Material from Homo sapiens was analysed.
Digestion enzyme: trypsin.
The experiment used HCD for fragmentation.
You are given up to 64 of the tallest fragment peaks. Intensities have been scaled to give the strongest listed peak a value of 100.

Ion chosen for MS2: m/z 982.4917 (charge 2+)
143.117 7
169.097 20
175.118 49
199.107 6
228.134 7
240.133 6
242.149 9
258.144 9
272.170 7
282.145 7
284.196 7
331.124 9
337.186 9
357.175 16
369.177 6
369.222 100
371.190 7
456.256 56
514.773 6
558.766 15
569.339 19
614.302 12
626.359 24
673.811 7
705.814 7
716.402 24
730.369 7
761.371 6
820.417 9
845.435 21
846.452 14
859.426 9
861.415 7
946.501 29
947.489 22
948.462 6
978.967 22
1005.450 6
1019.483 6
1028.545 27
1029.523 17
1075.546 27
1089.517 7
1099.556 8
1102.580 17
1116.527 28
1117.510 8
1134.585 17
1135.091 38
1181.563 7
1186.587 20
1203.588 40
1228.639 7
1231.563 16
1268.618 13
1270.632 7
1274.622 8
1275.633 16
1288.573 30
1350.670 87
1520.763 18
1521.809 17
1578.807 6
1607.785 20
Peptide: IDQSK(+42.01)FQETEFLSPPR
Estimated confidence: 0.90
Close rivals: (+42.01)-IDQSKFQETEFLSPPR, 0.10
Same sequence; the site is what is uncertain.
PTMs: acetylation on K5 | Elemental formula: C88H134N22O29 | Theoretical neutral mass: 1962.9687 Da | Precursor error: +0.1 ppm | Backbone bonds with an ion: 13 of 15 | Source protein: Lamina-associated polypeptide 2, isoform alpha (TMPO, P42166) | Taxon: Homo sapiens | Precursor neutral mass: 1962.969 Da | Order not shown by the fragments: I1-Q3
Marked peaks (first sequence): imm K(ac) at 143.117 | y1 at 175.118 | SK(+42.01)-18 internal at 240.133 | SK(+42.01) internal at 258.144 | y2 at 272.170 | SPP internal at 282.145 | DQS internal at 331.124 | b3 at 357.175 | y3 at 369.222 | y4 at 456.256 | y5 at 569.339 | b5 at 614.302 | y6 at 716.402 | b6 at 761.371 | y7 at 845.435 | y14-18^2+ at 859.426 | y8 at 946.501 | y9 at 1075.546 | y10-17 at 1186.587 | y10 at 1203.588 | b10-17 at 1231.563 | y11 at 1350.670 | y12 at 1520.763 | y13 at 1607.785